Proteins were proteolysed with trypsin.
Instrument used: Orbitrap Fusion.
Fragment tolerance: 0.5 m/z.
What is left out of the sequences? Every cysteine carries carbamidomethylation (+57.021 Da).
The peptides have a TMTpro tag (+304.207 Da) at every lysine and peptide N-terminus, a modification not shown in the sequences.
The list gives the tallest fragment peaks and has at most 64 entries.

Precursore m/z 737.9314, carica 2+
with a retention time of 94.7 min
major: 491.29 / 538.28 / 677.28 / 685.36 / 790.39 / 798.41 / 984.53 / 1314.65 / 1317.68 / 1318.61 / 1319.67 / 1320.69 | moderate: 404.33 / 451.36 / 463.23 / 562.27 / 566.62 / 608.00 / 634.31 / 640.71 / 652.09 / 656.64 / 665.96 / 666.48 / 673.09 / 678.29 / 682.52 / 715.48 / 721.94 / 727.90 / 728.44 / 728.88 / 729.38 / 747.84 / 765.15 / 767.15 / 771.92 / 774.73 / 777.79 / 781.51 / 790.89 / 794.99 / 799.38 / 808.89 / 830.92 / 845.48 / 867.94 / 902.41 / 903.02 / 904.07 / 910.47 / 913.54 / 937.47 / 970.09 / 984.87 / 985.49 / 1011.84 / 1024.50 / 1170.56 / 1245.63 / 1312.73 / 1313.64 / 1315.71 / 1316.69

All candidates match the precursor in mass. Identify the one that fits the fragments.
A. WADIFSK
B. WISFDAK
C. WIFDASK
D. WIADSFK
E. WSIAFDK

Choice A, WADIFSK.

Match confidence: 0.99
Peak assignments:
y1 451.36
y2 538.28
y3 685.36
y4 798.41
y5 913.54
y6 984.53
b1 491.29
b2 562.27
b3 677.28
b4 790.39
b5 937.47
b6 1024.50
y4-NH3 781.51
a1 463.23
p-H2O++ 728.88
b3 13C 678.29
y4 13C 799.38